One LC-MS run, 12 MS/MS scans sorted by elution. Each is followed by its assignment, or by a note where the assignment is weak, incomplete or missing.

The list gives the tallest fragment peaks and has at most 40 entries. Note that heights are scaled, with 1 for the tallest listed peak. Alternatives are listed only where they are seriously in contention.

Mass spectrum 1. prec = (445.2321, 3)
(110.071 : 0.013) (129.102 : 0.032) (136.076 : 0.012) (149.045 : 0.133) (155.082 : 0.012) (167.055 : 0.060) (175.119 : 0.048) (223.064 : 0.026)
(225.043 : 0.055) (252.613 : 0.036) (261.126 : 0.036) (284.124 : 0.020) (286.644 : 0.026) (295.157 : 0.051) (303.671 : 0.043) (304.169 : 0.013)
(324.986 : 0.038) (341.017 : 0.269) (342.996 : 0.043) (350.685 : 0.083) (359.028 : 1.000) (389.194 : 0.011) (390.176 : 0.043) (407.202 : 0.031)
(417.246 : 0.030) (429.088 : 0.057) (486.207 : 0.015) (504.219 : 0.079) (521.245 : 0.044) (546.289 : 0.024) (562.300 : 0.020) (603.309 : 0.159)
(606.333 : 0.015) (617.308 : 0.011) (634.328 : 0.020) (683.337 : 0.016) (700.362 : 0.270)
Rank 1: [Delta:H(2)C(2)]-KDHNIPGELER - 70%; another sequence or form - 30%
Fragment assignments:
mz,ion
700.36,y6
603.31,y5
350.69,y6^2+
504.22,b4-NH3
175.12,y1
521.25,b4
390.18,b3-NH3
252.61,b4-NH3^2+
261.13,b4^2+
407.20,b3
417.25,y3
546.29,y4
284.12,internal PGE
634.33,b5
683.34,y6-NH3
606.33,a5
110.07,imm. H
617.31,b5-NH3
389.19,b3-H2O

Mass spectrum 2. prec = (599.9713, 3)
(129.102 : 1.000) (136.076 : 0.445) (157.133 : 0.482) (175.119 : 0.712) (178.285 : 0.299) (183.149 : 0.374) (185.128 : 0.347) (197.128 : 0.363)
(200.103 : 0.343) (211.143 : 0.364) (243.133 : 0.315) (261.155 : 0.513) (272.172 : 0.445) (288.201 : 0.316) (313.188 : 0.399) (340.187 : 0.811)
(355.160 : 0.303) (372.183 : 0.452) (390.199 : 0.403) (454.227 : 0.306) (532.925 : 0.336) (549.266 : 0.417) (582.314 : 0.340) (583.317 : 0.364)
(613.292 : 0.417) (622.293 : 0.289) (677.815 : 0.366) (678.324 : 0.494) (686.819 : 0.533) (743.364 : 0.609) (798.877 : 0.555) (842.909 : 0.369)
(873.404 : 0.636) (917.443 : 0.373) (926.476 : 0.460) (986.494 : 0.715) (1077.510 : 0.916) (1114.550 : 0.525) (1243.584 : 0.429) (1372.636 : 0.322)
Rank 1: IAQLEEQLD[Dehydrated]NETKER - 40%; IAQLEEQLDNET[Dehydrated]KER - 20%; IAQLEEQLDNE[Dehydrated]TKER - 15%; IAQLEEQLDNETKE[Dehydrated]R - 15%
Positional isomers that this scan does not fully resolve.
Organism: Mus musculus
Fragment assignments (top candidate):
mz,ion
986.49,y8
175.12,y1
873.40,y7
743.36,y12^2+
798.88,y13-NH3^2+
686.82,y11^2+
1114.55,y9
157.13,a2
1243.58,y10
549.27,y9-NH3^2+
613.29,y10-H2O^2+
313.19,b3
842.91,y14^2+
677.82,y11-H2O^2+
185.13,b2
200.10,internal AQ
1372.64,y11
243.13,internal LE
622.29,y10^2+

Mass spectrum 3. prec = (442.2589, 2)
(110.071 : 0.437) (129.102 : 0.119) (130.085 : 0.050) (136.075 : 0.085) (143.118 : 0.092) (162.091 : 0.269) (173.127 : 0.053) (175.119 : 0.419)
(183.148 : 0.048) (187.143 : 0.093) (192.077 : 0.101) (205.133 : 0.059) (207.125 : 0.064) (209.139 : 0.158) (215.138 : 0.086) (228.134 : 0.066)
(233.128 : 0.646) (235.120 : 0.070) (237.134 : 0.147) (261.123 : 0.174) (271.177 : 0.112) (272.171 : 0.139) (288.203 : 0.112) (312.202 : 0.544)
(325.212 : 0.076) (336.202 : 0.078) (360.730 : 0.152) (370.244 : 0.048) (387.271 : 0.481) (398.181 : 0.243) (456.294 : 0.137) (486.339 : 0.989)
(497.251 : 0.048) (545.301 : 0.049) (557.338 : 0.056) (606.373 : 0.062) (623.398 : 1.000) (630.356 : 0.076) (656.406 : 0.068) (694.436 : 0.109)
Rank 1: [Delta:H(2)C(2)]-YAHVVLR - 90%
PTMs: an acetaldehyde adduct on the N-terminus
Fragment assignments:
mz,ion
623.40,y5
486.34,y4
233.13,a2
312.20,y5^2+
387.27,y3
110.07,imm. H
175.12,y1
162.09,a1
398.18,b3
261.12,b2
209.14,internal HV-CO
237.13,internal HV
288.20,y2
271.18,y2-NH3
694.44,y6
136.08,imm. Y
336.20,internal HVV
606.37,y5-NH3
497.25,b4
370.24,y3-NH3

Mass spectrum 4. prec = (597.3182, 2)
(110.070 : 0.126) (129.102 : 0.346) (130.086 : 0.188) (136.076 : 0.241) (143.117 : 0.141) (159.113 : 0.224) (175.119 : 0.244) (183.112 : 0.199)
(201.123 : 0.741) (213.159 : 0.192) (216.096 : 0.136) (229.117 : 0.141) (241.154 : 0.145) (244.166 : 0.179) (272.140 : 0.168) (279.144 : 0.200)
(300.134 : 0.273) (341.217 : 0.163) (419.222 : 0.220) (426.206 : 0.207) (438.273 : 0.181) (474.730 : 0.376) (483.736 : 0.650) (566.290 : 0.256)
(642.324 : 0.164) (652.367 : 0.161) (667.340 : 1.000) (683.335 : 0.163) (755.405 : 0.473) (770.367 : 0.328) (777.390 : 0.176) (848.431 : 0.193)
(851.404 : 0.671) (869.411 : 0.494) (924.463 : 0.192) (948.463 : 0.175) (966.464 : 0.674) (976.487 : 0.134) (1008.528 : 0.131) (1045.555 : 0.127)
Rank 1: KVPW[Oxidation]TFGGGTK - 70%; another sequence or form - 30%
Fragment assignments:
mz,ion
667.34,y7
966.46,y9
851.40,y8-H2O
483.74,y9^2+
869.41,y8
474.73,y9-H2O^2+
129.10,y1-H2O
300.13,internal PW[Oxidation]
566.29,y6
419.22,y5
426.21,y8-H2O^2+
130.09,y1-NH3
272.14,internal PW[Oxidation]-CO
216.10,internal GGT

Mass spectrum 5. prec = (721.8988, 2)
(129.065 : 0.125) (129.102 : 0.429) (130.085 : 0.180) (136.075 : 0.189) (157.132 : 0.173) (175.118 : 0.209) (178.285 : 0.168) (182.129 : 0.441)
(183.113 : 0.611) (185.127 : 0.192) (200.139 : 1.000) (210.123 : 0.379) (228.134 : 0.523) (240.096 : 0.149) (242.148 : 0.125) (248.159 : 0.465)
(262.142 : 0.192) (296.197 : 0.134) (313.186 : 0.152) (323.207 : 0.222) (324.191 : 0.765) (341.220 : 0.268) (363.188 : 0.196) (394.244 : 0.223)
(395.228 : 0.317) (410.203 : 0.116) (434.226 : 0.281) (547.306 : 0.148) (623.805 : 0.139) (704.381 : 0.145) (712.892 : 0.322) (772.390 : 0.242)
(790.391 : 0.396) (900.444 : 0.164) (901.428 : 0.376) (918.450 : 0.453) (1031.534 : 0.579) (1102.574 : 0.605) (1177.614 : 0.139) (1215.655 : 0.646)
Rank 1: QVLALQS[Formyl]QLADTK - 90%
PTMs: formylation on S7; Organism: Mus musculus
Fragment assignments:
mz,ion
200.14,a2
324.19,b3-NH3
1215.66,y11
1102.57,y10
1031.53,y9
228.13,b2
248.16,y2
918.45,y8
129.10,y1-H2O
790.39,y7
210.12,b2-H2O
901.43,y8-NH3
712.89,p-H2O^2+
395.23,b4-NH3
434.23,y4
341.22,b3
394.24,b4-H2O
323.21,b3-H2O
363.19,y3
185.13,internal LA
130.09,y1-NH3
157.13,internal LA-CO
900.44,y8-H2O
313.19,internal ALQ
547.31,y5
1177.61,b11-H2O
242.15,internal LQ

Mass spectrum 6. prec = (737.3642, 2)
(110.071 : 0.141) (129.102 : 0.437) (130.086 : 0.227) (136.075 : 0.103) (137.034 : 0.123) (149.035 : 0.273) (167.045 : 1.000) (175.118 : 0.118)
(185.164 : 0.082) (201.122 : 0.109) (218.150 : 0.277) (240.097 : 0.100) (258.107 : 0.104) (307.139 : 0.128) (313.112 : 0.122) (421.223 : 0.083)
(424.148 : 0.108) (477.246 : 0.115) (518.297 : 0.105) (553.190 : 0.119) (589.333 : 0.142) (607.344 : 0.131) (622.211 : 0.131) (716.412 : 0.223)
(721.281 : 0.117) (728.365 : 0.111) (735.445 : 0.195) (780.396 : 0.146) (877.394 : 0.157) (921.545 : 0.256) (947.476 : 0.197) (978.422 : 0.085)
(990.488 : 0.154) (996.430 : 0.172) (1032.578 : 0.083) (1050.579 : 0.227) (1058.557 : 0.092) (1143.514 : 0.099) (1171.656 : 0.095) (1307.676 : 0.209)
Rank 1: unassigned

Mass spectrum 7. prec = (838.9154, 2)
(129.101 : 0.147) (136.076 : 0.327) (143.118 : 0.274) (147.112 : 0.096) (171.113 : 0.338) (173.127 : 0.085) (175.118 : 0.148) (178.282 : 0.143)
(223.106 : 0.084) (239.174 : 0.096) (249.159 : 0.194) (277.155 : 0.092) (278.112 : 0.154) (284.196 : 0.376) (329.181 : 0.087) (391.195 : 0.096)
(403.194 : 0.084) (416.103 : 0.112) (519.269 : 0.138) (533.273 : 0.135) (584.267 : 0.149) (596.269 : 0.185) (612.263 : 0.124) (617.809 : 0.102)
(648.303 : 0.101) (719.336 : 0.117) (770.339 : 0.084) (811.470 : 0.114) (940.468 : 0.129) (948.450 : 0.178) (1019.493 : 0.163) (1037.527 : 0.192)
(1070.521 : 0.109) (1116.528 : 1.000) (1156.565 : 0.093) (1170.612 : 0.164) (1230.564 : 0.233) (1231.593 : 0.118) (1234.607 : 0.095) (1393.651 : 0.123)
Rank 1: AVIYNPATQADWT[Formyl]AK - 85%; another sequence or form - 15%
PTMs: formylation on T13; Organism: Mus musculus
Fragment assignments:
mz,ion
1116.53,y10
284.20,b3
171.11,b2
136.08,imm. Y
143.12,a2
1230.56,y11
249.16,internal IY-CO
948.45,y8
1019.49,y9
278.11,internal YN
584.27,internal PATQAD
129.10,y1-H2O
533.27,y4
1393.65,y12
719.34,y6
648.30,y5
391.20,internal IYN
147.11,y1
277.16,internal IY
329.18,y3-H2O

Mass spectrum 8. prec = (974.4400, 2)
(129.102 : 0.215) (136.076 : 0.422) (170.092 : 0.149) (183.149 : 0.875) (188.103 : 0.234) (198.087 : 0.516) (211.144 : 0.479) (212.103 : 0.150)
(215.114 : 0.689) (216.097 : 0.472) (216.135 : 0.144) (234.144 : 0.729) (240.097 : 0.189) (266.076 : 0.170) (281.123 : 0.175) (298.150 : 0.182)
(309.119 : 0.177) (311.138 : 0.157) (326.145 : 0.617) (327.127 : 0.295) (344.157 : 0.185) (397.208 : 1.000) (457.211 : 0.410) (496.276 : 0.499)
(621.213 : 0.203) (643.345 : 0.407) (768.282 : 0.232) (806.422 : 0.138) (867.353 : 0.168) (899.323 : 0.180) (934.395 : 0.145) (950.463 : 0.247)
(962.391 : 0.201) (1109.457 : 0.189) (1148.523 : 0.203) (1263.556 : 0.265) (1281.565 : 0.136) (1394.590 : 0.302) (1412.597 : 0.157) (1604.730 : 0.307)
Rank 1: no peptide assigned

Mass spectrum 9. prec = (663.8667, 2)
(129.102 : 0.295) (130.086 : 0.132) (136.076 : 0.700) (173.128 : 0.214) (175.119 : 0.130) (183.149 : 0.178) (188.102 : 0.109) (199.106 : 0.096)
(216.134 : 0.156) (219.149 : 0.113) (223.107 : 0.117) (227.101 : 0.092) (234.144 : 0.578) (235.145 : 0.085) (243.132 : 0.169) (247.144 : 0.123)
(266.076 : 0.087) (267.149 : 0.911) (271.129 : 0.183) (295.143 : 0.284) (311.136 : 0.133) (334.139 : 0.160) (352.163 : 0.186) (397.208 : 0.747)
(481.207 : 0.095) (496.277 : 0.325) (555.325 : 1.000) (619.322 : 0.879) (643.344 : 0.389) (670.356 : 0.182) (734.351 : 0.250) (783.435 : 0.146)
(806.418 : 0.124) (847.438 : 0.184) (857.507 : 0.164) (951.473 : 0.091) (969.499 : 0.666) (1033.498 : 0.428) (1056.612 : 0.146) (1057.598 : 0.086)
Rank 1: [Acetyl]-VEAQLQELQVK - 25%; another sequence or form - 75%
Fragment assignments:
mz,ion
129.10,y1-H2O
271.13,b2
243.13,a2
857.51,y7
1056.61,y9
130.09,y1-NH3

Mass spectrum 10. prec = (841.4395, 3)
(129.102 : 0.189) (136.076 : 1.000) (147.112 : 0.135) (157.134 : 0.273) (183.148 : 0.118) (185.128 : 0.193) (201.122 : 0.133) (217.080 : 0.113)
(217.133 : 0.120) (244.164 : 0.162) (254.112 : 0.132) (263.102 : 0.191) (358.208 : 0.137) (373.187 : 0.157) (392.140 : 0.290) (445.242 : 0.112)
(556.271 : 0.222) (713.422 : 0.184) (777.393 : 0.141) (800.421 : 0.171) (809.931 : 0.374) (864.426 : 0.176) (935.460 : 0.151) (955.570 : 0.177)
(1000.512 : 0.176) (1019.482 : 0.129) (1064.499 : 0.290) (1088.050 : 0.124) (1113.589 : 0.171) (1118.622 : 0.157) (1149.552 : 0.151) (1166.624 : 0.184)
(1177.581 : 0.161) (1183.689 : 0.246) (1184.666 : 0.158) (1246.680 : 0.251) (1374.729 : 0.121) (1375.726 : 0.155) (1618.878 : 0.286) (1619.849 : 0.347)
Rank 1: ALYPSSVGQPFQGAYLEINKNPK with an M+1 precursor - 60%; ALYPSSVGQ[Deamidated]PFQGAYLEINKNPK - 25%; another sequence or form - 15%
The 1 Da shift has two readings: isotope or deamidation.
Organism: Mus musculus
Fragment assignments (top candidate):
mz,ion
136.08,imm. Y
809.93,y14^2+
1618.88,y14
157.13,a2
1246.68,y11
556.27,internal PSSVGQ
185.13,b2
129.10,y1-H2O
713.42,y6
955.57,y8
1000.51,b10
244.16,y2
373.19,internal QPF
1118.62,y9
1375.73,y12 isotope
358.21,y3
147.11,y1
1374.73,y12
445.24,b4

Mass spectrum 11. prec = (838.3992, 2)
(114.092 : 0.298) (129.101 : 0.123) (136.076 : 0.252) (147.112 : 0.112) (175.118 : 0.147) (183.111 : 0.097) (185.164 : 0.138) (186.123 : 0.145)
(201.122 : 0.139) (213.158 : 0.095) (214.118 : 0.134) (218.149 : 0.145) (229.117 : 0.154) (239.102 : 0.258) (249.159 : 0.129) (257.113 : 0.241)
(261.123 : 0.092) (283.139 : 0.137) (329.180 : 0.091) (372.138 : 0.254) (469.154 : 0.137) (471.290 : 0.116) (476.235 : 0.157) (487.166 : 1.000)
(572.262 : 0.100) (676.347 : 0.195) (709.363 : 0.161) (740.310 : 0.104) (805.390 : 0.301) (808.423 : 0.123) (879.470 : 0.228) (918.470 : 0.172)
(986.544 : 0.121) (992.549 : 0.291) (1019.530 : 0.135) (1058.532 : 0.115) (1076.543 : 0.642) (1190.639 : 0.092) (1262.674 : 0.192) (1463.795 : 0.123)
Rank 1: [Acetyl]-VDDDLGTIESLEEAK - 85%; another sequence or form - 15%
PTMs: acetylation on the N-terminus; Organism: Mus musculus
Fragment assignments:
mz,ion
487.17,b4
1076.54,y10
805.39,y7
114.09,a1
239.10,b2-H2O
372.14,b3
257.11,b2
676.35,y6
918.47,y8
476.24,y4
229.12,a2
218.15,y2
201.12,y2-NH3
469.15,b4-H2O
1019.53,y9
129.10,y1-H2O
1058.53,y10-H2O
147.11,y1
740.31,b7-H2O
329.18,y3-H2O

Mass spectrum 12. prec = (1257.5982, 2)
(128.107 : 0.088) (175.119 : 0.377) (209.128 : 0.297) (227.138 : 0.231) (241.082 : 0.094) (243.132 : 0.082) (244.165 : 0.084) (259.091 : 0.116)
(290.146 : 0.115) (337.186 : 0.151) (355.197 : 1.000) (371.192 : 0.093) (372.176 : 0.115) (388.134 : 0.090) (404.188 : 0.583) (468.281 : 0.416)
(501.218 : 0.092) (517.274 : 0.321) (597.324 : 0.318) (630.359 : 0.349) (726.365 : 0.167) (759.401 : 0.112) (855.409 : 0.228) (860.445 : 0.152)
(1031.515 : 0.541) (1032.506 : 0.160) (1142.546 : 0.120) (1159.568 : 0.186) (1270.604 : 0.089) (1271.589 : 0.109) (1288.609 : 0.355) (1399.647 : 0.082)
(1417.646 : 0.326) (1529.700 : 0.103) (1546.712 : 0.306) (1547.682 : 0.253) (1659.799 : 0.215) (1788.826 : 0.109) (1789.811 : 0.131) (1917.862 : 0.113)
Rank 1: [Acetyl]-IAQLEEELEEEQGNTELINDR - 90%
PTMs: acetylation on the N-terminus; Organism: Mus musculus
Fragment assignments:
mz,ion
355.20,b3
404.19,y3
1031.52,y9
468.28,b4
175.12,y1
1288.61,y11
630.36,y5
1417.65,y12
517.27,y4
597.32,b5
1546.71,y13
209.13,b2-H2O
227.14,b2
855.41,b7
1659.80,y14
1159.57,y10
726.37,b6
860.45,y7
337.19,b3-H2O
1142.55,y10-NH3
259.09,internal EE
372.18,internal LEE
290.15,y2
1917.86,y16
759.40,y6
1788.83,y15
1271.59,y11-NH3
241.08,internal EE-H2O
371.19,internal QLE
501.22,internal LEEE
388.13,internal EEE
1270.60,y11-H2O
128.11,a1
1399.65,y12-H2O
243.13,internal LE

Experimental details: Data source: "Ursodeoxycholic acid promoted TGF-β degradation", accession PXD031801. Species of origin: Mus musculus. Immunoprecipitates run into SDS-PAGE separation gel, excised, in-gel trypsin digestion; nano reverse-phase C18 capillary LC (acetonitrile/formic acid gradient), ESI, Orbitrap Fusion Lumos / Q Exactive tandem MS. Protein cleavage by trypsin. The spectra come from Orbitrap Fusion Lumos, and fragmentation was by HCD.